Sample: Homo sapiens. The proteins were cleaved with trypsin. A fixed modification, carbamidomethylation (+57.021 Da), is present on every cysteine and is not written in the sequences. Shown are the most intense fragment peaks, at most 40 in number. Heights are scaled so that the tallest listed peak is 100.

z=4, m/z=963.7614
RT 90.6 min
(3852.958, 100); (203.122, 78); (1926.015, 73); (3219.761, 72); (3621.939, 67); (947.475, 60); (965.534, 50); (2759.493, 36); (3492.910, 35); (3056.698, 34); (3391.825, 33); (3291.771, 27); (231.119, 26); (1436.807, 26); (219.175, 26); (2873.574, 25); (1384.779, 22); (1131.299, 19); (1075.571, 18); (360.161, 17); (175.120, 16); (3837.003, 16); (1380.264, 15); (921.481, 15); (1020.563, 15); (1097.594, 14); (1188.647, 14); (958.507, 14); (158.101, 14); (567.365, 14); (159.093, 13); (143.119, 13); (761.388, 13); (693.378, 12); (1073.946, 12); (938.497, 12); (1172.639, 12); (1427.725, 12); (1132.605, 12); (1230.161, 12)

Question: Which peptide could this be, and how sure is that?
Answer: MVETTAYALLTSLNLKDINYVNPVIKWLSEEQR [99%]

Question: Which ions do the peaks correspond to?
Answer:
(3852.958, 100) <?>; (203.122, 78) <a2>; (1926.015, 73) <?>; (3219.761, 72) <y27>; (3621.939, 67) <y31>; (947.475, 60) <y7>; (965.534, 50) <?>; (2759.493, 36) <y23>; (3492.910, 35) <y30>; (3056.698, 34) <y26>; (3391.825, 33) <y29>; (3291.771, 27) <b29>; (231.119, 26) <b2>; (1436.807, 26) <y24++>; (219.175, 26) <?>; (2873.574, 25) <?>; (1384.779, 22) <y11>; (1131.299, 19) <y29+++>; (1075.571, 18) <y8>; (360.161, 17) <b3>; (175.120, 16) <y1>; (3837.003, 16) <?>; (1380.264, 15) <y23++>; (921.481, 15) <?>; (1020.563, 15) <?>; (1097.594, 14) <y28+++>; (1188.647, 14) <y9>; (958.507, 14) <?>; (158.101, 14) <?>; (567.365, 14) <?>; (159.093, 13) <imm(W)>; (143.119, 13) <?>; (761.388, 13) <y6>; (693.378, 12) <?>; (1073.946, 12) <y27+++>; (938.497, 12) <?>; (1172.639, 12) <y19++>; (1427.725, 12) <?>; (1132.605, 12) <?>; (1230.161, 12) <?>

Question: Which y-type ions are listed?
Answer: y1, y6, y7, y8, y9, y11, y19, y23, y24, y26, y27, y28, y29, y30 and y31.

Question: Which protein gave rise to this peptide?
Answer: Complement C5 (C5, P01031), residues 1247 to 1279.

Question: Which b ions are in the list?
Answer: b2, b3 and b29.